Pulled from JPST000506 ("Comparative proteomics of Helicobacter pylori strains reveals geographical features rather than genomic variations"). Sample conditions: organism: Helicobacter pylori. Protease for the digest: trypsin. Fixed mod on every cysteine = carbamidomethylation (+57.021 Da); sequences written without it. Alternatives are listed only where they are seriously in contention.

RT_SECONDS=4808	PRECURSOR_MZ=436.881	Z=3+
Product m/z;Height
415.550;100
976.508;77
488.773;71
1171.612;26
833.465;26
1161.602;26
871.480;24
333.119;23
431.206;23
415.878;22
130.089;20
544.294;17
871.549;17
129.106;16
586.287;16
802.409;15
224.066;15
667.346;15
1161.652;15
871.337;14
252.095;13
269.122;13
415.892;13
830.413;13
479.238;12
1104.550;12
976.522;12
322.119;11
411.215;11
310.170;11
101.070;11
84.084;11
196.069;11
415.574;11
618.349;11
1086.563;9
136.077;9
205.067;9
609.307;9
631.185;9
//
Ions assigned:
y(2) +YK 310.170
y(8) 976.522
y(8)^2+ 488.773
y(10) +GQ 1161.602
b(2) +M[Oxidation]G 205.067
b(3) +Q 333.119
y(9)-H2O 1086.563
b(3)-CH4SO 269.122
parent-CH4SO^3+ 415.550
parent-NH3^3+ 431.206
imm. Q 101.070
imm. Y 136.077
Best match: M[Oxidation]GQPNRPTTYK
Match confidence: 90%
PTMs: oxidation on M1 | Elemental formula: C55H89N17O18S | Calculated mass: 1307.6292 Da | Explained intensity: 40% | Backbone bonds with an ion: 4 of 10 | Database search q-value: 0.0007